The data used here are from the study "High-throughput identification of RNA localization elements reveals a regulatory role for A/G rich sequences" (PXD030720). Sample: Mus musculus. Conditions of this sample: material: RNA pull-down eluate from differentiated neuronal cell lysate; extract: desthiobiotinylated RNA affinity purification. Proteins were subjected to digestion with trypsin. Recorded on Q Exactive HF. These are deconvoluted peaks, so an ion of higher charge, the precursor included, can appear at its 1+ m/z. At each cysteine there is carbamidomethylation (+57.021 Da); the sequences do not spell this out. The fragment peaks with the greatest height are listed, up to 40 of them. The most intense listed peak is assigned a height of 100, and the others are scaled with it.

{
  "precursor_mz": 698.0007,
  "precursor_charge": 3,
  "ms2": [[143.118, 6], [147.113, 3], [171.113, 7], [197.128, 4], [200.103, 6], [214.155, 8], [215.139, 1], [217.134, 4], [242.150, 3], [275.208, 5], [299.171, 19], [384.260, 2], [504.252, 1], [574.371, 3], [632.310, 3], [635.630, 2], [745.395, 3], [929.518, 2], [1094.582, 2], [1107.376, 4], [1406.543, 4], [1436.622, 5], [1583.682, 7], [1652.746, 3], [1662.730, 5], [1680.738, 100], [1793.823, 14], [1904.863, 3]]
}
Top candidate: no reliable match